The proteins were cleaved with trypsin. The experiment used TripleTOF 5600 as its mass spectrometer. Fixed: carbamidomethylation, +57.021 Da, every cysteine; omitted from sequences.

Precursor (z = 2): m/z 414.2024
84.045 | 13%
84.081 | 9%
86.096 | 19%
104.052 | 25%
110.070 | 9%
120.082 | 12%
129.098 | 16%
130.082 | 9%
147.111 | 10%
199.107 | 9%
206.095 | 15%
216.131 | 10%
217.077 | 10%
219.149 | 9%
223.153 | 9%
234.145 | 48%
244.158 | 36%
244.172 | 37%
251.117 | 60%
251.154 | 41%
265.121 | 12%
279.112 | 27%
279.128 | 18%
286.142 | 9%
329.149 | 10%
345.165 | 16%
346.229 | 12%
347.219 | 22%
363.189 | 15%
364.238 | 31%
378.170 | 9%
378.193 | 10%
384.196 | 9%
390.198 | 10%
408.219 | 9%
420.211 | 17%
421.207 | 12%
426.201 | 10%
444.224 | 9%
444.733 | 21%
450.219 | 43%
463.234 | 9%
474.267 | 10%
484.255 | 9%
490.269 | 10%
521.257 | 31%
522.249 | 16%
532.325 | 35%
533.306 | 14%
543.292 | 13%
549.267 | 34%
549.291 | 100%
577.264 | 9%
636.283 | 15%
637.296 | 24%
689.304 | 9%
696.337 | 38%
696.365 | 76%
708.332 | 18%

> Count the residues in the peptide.
Length: 7 residues.

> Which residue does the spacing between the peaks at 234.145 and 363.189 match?
Observed difference: 129.044. Matching residue: glutamate (E). Residue mass: 129.043.

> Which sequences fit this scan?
{"MFVSESK": "99%"}

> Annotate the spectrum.
84.045: imm E-H2O, 84.081: imm K-NH3, 104.052: imm M, 120.082: imm F, 147.111: y1, 216.131: y2-H2O, 234.145: y2, 251.117: a2, 279.112: b2, 363.189: y3, 450.219: y4, 549.291: y5, 696.365: y6

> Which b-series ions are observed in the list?
b2.

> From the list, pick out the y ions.
y1, y2, y3, y4, y5 and y6.

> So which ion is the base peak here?
At m/z 549.291 the ion is y5, which denotes the last 5 residues (VSESK), charge 1+.

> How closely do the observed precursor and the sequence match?
Calculated m/z 414.2020 implies an error of +0.9 ppm.